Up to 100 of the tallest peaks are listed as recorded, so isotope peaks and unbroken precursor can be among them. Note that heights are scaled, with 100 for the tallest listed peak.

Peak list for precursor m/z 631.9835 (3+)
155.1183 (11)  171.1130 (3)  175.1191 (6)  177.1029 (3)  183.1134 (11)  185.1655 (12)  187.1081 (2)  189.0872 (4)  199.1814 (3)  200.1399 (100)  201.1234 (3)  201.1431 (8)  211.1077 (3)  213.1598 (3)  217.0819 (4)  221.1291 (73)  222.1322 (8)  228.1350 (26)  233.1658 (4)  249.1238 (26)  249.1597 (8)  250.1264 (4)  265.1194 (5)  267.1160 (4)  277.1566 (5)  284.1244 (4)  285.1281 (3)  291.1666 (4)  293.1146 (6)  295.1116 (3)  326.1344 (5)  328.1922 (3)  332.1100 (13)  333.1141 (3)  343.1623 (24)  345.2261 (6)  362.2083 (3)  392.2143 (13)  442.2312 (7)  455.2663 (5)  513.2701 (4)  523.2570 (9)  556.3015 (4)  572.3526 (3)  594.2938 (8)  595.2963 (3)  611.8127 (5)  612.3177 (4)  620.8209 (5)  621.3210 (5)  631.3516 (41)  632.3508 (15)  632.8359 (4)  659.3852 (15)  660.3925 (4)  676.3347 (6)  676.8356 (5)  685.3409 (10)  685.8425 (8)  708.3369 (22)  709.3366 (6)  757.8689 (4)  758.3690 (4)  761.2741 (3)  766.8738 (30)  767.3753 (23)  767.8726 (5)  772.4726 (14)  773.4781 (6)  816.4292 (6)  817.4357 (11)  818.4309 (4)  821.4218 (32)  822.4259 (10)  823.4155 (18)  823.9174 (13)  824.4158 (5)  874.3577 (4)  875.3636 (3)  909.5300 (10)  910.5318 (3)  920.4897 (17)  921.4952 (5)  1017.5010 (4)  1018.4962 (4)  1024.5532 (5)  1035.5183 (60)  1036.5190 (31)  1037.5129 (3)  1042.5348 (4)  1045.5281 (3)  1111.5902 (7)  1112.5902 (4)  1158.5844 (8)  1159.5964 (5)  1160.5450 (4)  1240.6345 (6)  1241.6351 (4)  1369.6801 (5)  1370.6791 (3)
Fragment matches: y1 +R = 175.1191, y3 +GL = 345.2261, y5 +NI = 572.3526, y6 +S = 659.3852, y7 +L = 772.4726, y8 +H = 909.5300, y8(2+) = 455.2663, y9 +D = 1024.5532, y10 +S = 1111.5902, y10(2+) = 556.3015, y11 +E = 1240.6345, y11(2+) = 620.8209, y12 +E = 1369.6801, y12(2+) = 685.3409, y13(2+) +Y = 766.8738, y14(2+) +I = 823.4155, b2 +TF = 249.1238, b3 +I = 362.2083, y11-H2O(2+) = 611.8127, y12-H2O(2+) = 676.3347, y13-H2O(2+) = 757.8689, a2 = 221.1291, ESD internal = 332.1100, a2 iso1 = 222.1322, b2 iso1 = 250.1264, ESD internal iso1 = 333.1141, y11-H2O(2+) iso1 = 612.3177, y11(2+) iso1 = 621.3210, y6 iso1 = 660.3925, y12-H2O(2+) iso1 = 676.8356, y12(2+) iso1 = 685.8425, y13-H2O(2+) iso1 = 758.3690, y13(2+) iso1 = 767.3753, y13(2+) iso2 = 767.8726, y7 iso1 = 773.4781, y14(2+) iso1 = 823.9174, y14(2+) iso2 = 824.4158, y8 iso1 = 910.5318, y10 iso1 = 1112.5902, y11 iso1 = 1241.6351, y12 iso1 = 1370.6791
Proposed peptides:
  TFIYEESDHLSNIGLR, probability 0.99
Elemental formula: C84H128N22O28 | Precursor error: +1.0 ppm | Explained intensity: 38% | Backbone bonds with an ion: 12 of 15 | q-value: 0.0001 | Stretches of unproven order: T1-F2, N12-I13, G14-L15
Apparently also in the isolation window: NIDVLNAMTGSK [z=2] - b2 = 228.1350, y3 = 291.1666, b3 = 343.1623, y4 = 392.2143, b4 = 442.2312, y5 = 523.2570, y6 = 594.2938, y7 = 708.3369, y8 = 821.4218, y9 = 920.4897, y10 = 1035.5183

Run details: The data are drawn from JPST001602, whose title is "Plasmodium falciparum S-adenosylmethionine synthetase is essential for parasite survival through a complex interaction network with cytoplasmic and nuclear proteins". Conditions of this sample: organism: Plasmodium falciparum; strain: NF54; extract: streptavidin pull-down of biotinylated proteins; method: nanoLC-MS/MS Orbitrap Exploris 480 DDA positive mode. Proteolytic enzyme: trypsin. Ion dissociation was performed by HCD.